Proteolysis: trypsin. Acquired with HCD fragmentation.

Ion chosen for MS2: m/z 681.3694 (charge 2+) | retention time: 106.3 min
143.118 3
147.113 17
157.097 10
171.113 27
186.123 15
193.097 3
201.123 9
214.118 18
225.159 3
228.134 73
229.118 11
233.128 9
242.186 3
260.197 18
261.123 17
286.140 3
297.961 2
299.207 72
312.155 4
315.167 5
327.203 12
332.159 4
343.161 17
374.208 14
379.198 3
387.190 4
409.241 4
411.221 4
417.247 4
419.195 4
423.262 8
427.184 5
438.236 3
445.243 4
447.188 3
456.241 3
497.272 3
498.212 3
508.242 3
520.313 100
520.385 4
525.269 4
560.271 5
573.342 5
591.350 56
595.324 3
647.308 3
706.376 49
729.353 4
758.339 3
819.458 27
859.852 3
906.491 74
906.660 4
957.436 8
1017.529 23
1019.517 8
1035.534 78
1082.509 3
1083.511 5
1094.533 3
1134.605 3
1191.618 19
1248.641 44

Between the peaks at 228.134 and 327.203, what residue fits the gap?
Here the gap is 99.069, a match for valine (V) with its residue mass of 99.068.

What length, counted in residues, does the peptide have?
The peptide has 13 residues.

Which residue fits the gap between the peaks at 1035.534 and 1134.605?
The observed gap, 99.071, agrees with the residue mass of valine (V), 99.068.

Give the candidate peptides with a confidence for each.
IGGVESLDAPYLK
Confidence: secure, 99%

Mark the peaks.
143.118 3 a(2)
147.113 17 y(1)
157.097 10 internal-GV
171.113 27 b(2)
186.123 15 none
193.097 3 none
201.123 9 internal-SL
214.118 18 internal-GGV
225.159 3 none
228.134 73 b(3)
229.118 11 internal-VE
233.128 9 internal-PY-CO
242.186 3 y(2)-H2O
260.197 18 y(2)
261.123 17 internal-PY
286.140 3 internal-GVE
297.961 2 none
299.207 72 a(4)
312.155 4 none
315.167 5 none
327.203 12 b(4)
332.159 4 internal-APY
343.161 17 internal-GGVE
374.208 14 internal-PYL
379.198 3 none
387.190 4 internal-SLDA
409.241 4 none
411.221 4 none
417.247 4 none
419.195 4 none
423.262 8 y(3)
427.184 5 none
438.236 3 b(5)-H2O
445.243 4 internal-APYL
447.188 3 internal-DAPY
456.241 3 b(5)
497.272 3 none
498.212 3 none
508.242 3 none
520.313 100 y(4)
520.385 4 none
525.269 4 b(6)-H2O
560.271 5 none
573.342 5 none
591.350 56 y(5)
595.324 3 none
647.308 3 none
706.376 49 y(6)
729.353 4 none
758.339 3 none
819.458 27 y(7)
859.852 3 none
906.491 74 y(8)
906.660 4 none
957.436 8 none
1017.529 23 y(9)-H2O
1019.517 8 none
1035.534 78 y(9)
1082.509 3 none
1083.511 5 none
1094.533 3 none
1134.605 3 y(10)
1191.618 19 y(11)
1248.641 44 y(12)

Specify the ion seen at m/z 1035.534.
m/z 1035.534 is y(9): the last 9 residues (ESLDAPYLK), charge 1+.

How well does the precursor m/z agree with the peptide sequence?
Theoretical m/z = 681.3692, thus error = +0.3 ppm.

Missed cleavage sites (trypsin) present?
Missed sites: 0.